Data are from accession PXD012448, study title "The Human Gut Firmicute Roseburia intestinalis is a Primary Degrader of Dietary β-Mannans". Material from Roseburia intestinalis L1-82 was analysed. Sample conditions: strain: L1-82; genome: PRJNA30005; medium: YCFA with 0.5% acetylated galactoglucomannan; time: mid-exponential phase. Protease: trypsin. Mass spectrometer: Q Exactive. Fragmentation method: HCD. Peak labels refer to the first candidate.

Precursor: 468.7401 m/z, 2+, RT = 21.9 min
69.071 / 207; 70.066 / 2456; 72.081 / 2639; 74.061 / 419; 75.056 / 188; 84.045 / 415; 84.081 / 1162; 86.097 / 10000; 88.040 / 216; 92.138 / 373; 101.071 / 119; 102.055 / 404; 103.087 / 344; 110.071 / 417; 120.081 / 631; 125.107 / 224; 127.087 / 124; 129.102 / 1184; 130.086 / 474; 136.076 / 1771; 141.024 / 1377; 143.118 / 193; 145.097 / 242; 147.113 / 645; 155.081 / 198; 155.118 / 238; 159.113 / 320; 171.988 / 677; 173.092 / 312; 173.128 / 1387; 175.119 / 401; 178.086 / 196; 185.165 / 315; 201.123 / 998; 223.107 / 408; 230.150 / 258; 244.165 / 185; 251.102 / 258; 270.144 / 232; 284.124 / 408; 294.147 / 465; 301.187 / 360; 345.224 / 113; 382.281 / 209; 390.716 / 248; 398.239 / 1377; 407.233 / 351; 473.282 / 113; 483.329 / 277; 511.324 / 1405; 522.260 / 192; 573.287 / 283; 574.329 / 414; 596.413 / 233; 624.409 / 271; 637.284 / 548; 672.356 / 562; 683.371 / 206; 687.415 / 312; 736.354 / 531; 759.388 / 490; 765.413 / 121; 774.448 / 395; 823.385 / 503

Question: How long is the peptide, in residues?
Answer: A total of 8 residues.

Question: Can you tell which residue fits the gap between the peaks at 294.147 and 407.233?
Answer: Delta = 113.086; match: leucine or isoleucine (L/I) (residue mass 113.084).

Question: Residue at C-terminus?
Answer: Lysine, K.

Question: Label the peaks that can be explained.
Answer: imm(V) = 72.08, imm(K-NH3) = 84.08, imm(L/I) = 86.10, imm(D) = 88.04, y1-H2O = 129.10, y1-NH3 = 130.09, y1 = 147.11, a2 = 173.13, b2 = 201.12, y2-CH4SO = 230.15, y2 = 294.15, y3 = 407.23, y4 = 522.26, y5-CH4SO = 573.29, y5 = 637.28, y6-CH4SO = 672.36, y6 = 736.35, y7-CH4SO = 759.39, y7 = 823.39

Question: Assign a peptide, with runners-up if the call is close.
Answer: LSVDDLM(+15.99)K
How sure: 0.99
Next best: none in contention
Likely also present: YSLTQGLR, charge 2, m/z 469.26; its peaks: y1 = 175.12, b2 = 251.10, y3 = 345.22, y4 = 473.28, y5 = 574.33, y6 = 687.42, y7 = 774.45